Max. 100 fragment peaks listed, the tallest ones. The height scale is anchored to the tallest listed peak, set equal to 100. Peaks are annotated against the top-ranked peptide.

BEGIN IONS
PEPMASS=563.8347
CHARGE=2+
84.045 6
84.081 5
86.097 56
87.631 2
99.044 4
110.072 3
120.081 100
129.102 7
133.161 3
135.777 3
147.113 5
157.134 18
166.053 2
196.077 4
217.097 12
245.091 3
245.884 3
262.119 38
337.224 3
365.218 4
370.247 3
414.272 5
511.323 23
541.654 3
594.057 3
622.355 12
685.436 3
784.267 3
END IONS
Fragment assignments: 147.113 [y1], 414.272 [y4], 511.323 [y5], 262.119 [b2], 129.102 [y1-H2O], 622.355 [y6-NH3], 245.091 [b2-NH3], 365.218 [internal PGPI], 84.045 [immonium Q-NH3], 84.081 [immonium K-NH3], 86.097 [immonium L/I], 120.081 [immonium F]
Top candidate: FNIIQPGPIK
Chance of being right: 0.90
Intensity explained: 78%
From protein: 2,4-dienoyl-CoA reductase [(3E)-enoyl-CoA-producing], mitochondrial (Decr1, Q9CQ62)
Protein positions: 235-244
Organism: Mus musculus
Order not shown by the fragments: F1-N2, I3-Q5, G7-I9

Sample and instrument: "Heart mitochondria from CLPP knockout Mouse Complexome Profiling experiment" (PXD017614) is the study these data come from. The sample was prepared from Mus musculus. Proteins were proteolysed with trypsin. Spectra from Q Exactive. Fragment m/z values are singly charged equivalents where a charge could be assigned, and as recorded otherwise.